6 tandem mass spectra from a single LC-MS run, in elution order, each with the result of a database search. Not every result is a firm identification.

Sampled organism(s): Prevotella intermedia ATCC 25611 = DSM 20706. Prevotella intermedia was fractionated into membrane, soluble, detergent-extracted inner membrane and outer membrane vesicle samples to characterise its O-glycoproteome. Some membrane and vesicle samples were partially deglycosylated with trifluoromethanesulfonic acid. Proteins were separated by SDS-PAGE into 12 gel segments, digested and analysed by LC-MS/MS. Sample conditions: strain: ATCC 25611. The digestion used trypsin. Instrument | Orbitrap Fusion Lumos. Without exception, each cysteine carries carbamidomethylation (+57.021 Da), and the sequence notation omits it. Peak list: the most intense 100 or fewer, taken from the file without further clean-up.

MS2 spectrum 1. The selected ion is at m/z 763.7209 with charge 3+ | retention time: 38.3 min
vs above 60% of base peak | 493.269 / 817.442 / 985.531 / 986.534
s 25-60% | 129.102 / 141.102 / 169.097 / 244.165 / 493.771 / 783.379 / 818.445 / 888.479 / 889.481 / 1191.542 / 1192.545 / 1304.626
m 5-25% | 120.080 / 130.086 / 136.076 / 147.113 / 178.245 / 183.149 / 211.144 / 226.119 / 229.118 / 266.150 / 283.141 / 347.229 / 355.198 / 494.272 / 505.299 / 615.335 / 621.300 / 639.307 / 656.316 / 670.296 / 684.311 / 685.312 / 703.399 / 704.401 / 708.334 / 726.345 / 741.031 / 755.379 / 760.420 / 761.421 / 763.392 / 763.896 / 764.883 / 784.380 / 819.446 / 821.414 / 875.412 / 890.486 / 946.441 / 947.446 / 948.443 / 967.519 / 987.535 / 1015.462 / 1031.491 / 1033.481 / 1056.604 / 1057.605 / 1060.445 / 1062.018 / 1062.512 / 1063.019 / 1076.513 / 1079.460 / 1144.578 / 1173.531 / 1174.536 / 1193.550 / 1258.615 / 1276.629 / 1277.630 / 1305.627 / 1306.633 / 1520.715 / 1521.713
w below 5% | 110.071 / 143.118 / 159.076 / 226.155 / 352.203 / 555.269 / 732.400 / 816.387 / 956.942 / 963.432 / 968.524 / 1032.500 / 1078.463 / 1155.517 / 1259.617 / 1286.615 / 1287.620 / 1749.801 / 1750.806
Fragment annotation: y11 at 985.531, y11 2+ at 493.269, y9 at 817.442, y11 13C at 986.534, internal-PA-CO at 141.102, y10 at 888.479, y11 2+ 13C at 493.771, internal-PA at 169.097, b11 at 1191.542, y9 13C at 818.445, b12 at 1304.626, b7 at 783.379, b11 13C at 1192.545, y1-H2O at 129.102, y10 13C at 889.481, b8 at 946.441, b11-H2O at 1173.531, y7 at 703.399, b6 at 684.311, b12 13C at 1305.627, y8 at 760.420, internal-LP-CO at 183.149, y1 at 147.113, a12 at 1276.629, b11-H2O 13C at 1174.536, y11 13C2 at 987.535, b11 13C2 at 1193.550, internal-LP at 211.144, y11 2+ 13C2 at 494.272, immonium Y at 136.076, y10 13C2 at 890.486, b7 13C at 784.380, b12 13C2 at 1306.633, internal-PAGG at 283.141, y9 13C2 at 819.446, b8 13C at 947.446, y5 at 505.299, y3 at 347.229, internal-PAG at 226.119, b9 at 1033.481, a12 13C at 1277.630, y7 13C at 704.401, b2 at 229.118, a7 at 755.379, y11-H2O at 967.519, a6 at 656.316, b6 13C at 685.312, b8 13C2 at 948.443, y1-NH3 at 130.086, b9-H2O at 1015.462, y8 13C at 761.421, b12-H2O at 1286.615, b12-H2O 13C at 1287.620, internal-TG at 159.076, y7 2+ at 352.203, immonium H at 110.071, y11-H2O 13C at 968.524
Likeliest peptide: IDAGW[+3.9949]HVYSTGLPAGGPTSASIK
Match confidence: 85%
Runners-up: anything else, probability 15%
PTMs: oxidation to kynurenine on W5 | Formula: C102H157N27O33 | Calculated mass: 2288.1437 Da | Error: -1.2 ppm | Explained intensity: 79% | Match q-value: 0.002 | Observed mass: 2288.141 Da | Order taken from the database: I1-D2, A3-H6, T10-G11, P17-T18, S19-A20, S21-I22

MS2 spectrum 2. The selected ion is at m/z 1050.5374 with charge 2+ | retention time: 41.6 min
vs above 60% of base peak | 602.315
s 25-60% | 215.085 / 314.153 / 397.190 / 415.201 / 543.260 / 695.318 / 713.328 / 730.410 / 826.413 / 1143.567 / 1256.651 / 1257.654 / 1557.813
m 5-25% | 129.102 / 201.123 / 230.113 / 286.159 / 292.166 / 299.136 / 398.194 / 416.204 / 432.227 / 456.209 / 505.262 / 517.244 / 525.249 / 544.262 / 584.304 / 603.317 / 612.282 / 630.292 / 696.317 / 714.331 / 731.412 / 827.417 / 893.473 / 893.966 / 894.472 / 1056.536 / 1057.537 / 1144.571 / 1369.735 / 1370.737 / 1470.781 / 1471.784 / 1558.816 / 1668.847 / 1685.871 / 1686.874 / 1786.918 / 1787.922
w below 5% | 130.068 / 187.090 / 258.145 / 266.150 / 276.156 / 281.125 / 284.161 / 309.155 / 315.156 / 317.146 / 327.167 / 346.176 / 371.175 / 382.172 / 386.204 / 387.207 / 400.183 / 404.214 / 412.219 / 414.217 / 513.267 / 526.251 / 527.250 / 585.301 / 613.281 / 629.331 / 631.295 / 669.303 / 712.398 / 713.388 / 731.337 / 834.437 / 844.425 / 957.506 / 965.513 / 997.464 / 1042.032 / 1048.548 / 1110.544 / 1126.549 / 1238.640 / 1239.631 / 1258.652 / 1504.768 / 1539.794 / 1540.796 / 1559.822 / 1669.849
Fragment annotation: y5 at 602.315, y10 at 1256.651, b2 at 215.085, y9 at 1143.567, b3 at 314.153, b4 at 415.201, b4-H2O at 397.190, b5 at 543.260, y13 at 1557.813, y10 13C at 1257.654, b8-H2O at 826.413, b7-H2O at 713.328, y6 at 730.410, a3 at 286.159, y7 at 893.473, y8 at 1056.536, y9 13C at 1144.571, y11 at 1369.735, y13 13C at 1558.816, b5-H2O at 525.249, y5 13C at 603.317, b6 at 630.292, y12 at 1470.781, y5-H2O at 584.304, internal-TQ at 230.113, y12 13C at 1471.784, y11 13C at 1370.737, b6-H2O at 612.282, y7 13C at 894.472, internal-PTQE at 456.209, y14 at 1685.871, y8 13C at 1057.537, b8-H2O 13C at 827.417, y15 at 1786.918, y15 13C at 1787.922, y6 13C at 731.412, b7-H2O 13C at 714.331, internal-YK at 292.166, y14-NH3 at 1668.847, y1-H2O at 129.102, y4 at 505.262, b5 13C at 544.262, y14 13C at 1686.874, internal-TQS-H2O at 299.136, b4 13C at 416.204, b4-H2O 13C at 398.194, internal-VT at 201.123, internal-TQS at 317.146, b9 at 957.506, y14-NH3 13C at 1669.849, a1 at 130.068, y3-H2O at 386.204, a4 at 387.207, internal-PTQ at 327.167, b3 13C at 315.156, internal-PTQ-H2O at 309.155, precursor-NH3 2+ at 1042.032, a2 at 187.090, b6-H2O 13C at 613.281, y3 at 404.214, b6 13C at 631.295, y10-H2O at 1238.640, y6-H2O at 712.398, b7 at 731.337, y2 at 276.156, b8 at 844.425, y2-H2O at 258.145, y13 13C2 at 1559.822, y10 13C2 at 1258.652, internal-LSYY at 527.250, b5-H2O 13C at 526.251, y14-H2O 2+ at 834.437, y13-H2O 13C at 1540.796, y9-NH3 at 1126.549, y13-H2O at 1539.794, y6-NH3 at 713.388
Likeliest peptide: [+26.0157]-MGVTQSTILSYYKPTQEK
Match confidence: 90%
PTMs: an acetaldehyde adduct on the N-terminus | Calculated mass: 2099.0609 Da | Error: -0.3 ppm | Explained intensity: 89% | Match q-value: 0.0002 | Observed mass: 2099.060 Da | Order taken from the database: M1-G2, E17-K18

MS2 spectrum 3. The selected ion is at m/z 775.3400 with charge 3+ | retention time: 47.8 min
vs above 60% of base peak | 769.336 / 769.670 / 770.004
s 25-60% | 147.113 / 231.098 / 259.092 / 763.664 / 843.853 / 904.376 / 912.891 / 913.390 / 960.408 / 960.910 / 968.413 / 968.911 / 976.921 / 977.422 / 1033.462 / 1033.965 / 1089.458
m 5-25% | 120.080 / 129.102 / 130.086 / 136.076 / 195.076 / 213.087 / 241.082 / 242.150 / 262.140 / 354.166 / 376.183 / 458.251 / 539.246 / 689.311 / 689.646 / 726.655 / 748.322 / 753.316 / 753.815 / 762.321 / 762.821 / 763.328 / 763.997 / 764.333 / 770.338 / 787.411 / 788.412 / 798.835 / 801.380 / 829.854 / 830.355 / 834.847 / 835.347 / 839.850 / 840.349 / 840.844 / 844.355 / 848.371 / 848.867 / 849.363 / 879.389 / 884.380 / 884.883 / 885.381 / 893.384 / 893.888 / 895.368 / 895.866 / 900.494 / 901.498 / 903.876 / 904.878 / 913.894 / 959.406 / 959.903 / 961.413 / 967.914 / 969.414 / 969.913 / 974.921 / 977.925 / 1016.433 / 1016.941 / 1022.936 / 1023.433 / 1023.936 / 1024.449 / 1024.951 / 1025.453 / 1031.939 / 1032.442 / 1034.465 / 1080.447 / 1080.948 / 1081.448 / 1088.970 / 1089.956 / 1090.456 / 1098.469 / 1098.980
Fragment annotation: precursor-H2O 3+ 13C at 769.670, precursor-H2O 3+ at 769.336, precursor-H2O 3+ 13C2 at 770.004, a2 at 231.098, b2 at 259.092, y17 2+ 13C at 1033.965, y17 2+ at 1033.462, y15 2+ at 912.891, y16-NH3 2+ at 968.413, y15-NH3 2+ at 904.376, y15 2+ 13C at 913.390, y16 2+ at 976.921, y1 at 147.113, y16-NH3 2+ 13C at 968.911, y16 2+ 13C at 977.422, y2 at 262.140, y17 2+ 13C2 at 1034.465, y17-NH3 2+ at 1024.951, precursor-H2O 3+ 13C3 at 770.338, immonium Y at 136.076, y17 3+ 13C at 689.646, y14 2+ 13C at 848.867, y16-NH3 2+ 13C2 at 969.414, y1-H2O at 129.102, b2-H2O at 241.082, y1-NH3 at 130.086, y16 2+ 13C2 at 977.925, y17 3+ at 689.311, y14 2+ at 848.371, y17-NH3 2+ 13C at 1025.453, y15-NH3 2+ 13C at 904.878, y4 at 539.246, y3 at 376.183, y14-NH3 2+ 13C at 840.349, b9-NH3 at 1098.469, y16-H2O 2+ at 967.914, y15 2+ 13C2 at 913.894, y14-NH3 2+ at 839.850, b3-H2O at 354.166, y6 at 801.380, y14 2+ 13C2 at 849.363, y16-NH3 2+ 13C3 at 969.913, internal-LQ at 242.150, y13 2+ at 798.835, y14-NH3 2+ 13C2 at 840.844, y18-H2O 2+ at 1088.970
Likeliest peptide: EELQEVNWSLGAEYVYNDK + a calcium ion in place of two protons (+37.947 Da) (site open)
Match confidence: 90%
Observed mass: 2322.998 Da

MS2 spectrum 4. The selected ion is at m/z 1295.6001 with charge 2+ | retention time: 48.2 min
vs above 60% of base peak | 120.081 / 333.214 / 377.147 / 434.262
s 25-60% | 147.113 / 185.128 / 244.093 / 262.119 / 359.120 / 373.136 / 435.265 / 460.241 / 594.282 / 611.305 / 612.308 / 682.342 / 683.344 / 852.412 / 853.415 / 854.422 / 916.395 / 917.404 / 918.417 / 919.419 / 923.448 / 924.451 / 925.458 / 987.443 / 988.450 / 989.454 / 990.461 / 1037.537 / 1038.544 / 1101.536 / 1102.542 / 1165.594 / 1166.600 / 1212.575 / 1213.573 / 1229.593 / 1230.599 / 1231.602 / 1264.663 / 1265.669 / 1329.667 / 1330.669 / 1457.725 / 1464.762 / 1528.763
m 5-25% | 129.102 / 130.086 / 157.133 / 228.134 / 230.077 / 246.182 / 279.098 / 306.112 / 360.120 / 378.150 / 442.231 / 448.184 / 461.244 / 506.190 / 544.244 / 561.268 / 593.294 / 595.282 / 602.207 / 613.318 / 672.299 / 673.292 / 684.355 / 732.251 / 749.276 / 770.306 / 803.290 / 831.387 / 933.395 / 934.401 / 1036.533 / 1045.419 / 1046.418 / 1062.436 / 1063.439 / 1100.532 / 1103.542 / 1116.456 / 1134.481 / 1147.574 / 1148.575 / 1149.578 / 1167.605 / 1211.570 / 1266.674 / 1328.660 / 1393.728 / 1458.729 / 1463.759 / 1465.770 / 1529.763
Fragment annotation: y4 at 434.262, immonium F at 120.081, internal-FND at 377.147, y3 at 333.214, y9 at 989.454, y11 at 1230.599, y8 at 918.417, y1 at 147.113, y4 13C at 435.265, y10 at 1102.542, b2 at 185.128, internal-NDE at 359.120, y12 at 1329.667, y11-H2O at 1212.575, y11 13C at 1231.602, y11-H2O 13C at 1213.573, y13 at 1457.725, y12 13C at 1330.669, y14 at 1528.763, y8 13C at 919.419, internal-ENE at 373.136, y9 13C at 990.461, b6-NH3 at 673.292, b5 at 561.268, y2 at 246.182, internal-AFND at 448.184, b8 at 933.395, b6-H2O at 672.299, internal-FND 13C at 378.150, b9 at 1062.436, y13 13C at 1458.729, y14 13C at 1529.763, b9-NH3 13C at 1046.418, b8 13C at 934.401, b9-NH3 at 1045.419, b5-NH3 at 544.244, y1-H2O at 129.102, y10 13C at 1103.542, internal-FNDE at 506.190, y7 at 831.387, y1-NH3 at 130.086, a2 at 157.133, b9 13C at 1063.439, internal-NDE 13C at 360.120, b10-NH3 at 1116.456
Likeliest peptide: LAFNDENEEAQVQLASM[+31.9898]AYTSVK
Match confidence: 85%
Runners-up: anything else, probability 15%
PTMs: dioxidation on M17 | Formula: C110H172N28O42S | Calculated mass: 2589.1905 Da | Error: -1.9 ppm | Explained intensity: 48% | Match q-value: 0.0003 | Observed mass: 2589.186 Da | Order taken from the database: L1-A2, F3-D5, E6-E8, M17-Y19

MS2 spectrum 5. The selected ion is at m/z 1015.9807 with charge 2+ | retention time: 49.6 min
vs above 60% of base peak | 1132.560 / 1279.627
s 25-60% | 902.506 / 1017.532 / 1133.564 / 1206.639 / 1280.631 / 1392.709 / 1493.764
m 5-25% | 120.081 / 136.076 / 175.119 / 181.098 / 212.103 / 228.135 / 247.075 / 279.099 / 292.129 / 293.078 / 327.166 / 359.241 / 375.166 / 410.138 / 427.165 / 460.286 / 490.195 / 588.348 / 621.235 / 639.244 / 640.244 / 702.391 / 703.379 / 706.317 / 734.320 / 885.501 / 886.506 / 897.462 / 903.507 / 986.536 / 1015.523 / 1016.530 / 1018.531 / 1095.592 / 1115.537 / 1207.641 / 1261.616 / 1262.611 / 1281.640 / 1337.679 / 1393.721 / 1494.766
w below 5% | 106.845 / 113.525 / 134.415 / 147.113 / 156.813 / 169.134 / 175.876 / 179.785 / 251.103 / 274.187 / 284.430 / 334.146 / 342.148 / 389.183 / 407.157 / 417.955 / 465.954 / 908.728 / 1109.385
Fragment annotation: y11 at 1279.627, y10 at 1132.560, y11 13C at 1280.631, y8 at 902.506, y13 at 1493.764, y10 13C at 1133.564, y12 at 1392.709, immonium Y at 136.076, internal-YQ at 292.129, y13 13C at 1494.766, y12 13C at 1393.721, y6 at 702.391, b2 at 247.075, y8 13C at 903.507, y1 at 175.119, y4 at 460.286, y11-H2O at 1261.616, y10-NH3 at 1115.537, b5 at 639.244, b6-H2O at 734.320, y5 at 588.348, b5-H2O at 621.235, internal-DY at 279.099, immonium F at 120.081, y3 at 359.241, internal-IN at 228.135, b3 at 410.138, y11-H2O 13C at 1262.611, b5 13C at 640.244, y11 13C2 at 1281.640, internal-DY-CO at 251.103, internal-DYQ at 407.157
Likeliest peptide: MDYQTLFN[+0.9840]DSINQTLAR
Match confidence: 90%
PTMs: deamidation on N8 | Formula: C87H135N23O31S | Calculated mass: 2029.9415 Da | Error: +2.6 ppm | Explained intensity: 67% | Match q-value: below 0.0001 | Observed mass: 2029.947 Da | Order taken from the database: M1-D2, N8-D9, S10-I11, L15-A16

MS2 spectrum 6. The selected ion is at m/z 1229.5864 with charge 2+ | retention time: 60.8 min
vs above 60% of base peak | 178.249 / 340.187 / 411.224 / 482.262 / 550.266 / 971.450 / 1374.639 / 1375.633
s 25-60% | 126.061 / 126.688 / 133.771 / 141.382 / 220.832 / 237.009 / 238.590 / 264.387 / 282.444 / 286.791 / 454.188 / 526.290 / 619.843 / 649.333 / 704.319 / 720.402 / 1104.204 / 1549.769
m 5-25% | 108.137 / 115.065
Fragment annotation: y5 at 550.266, b5 at 482.262, b9 at 971.450, b4 at 411.224, b3 at 340.187, y12 at 1374.639, y12 13C at 1375.633, y6 at 649.333
Likeliest peptide: [+26.0157]-VVDAAM[+15.9949]DNLISVDNYFVCSVGK
Match confidence: 40%
Runners-up: anything else, probability 60%
Observed mass: 2457.158 Da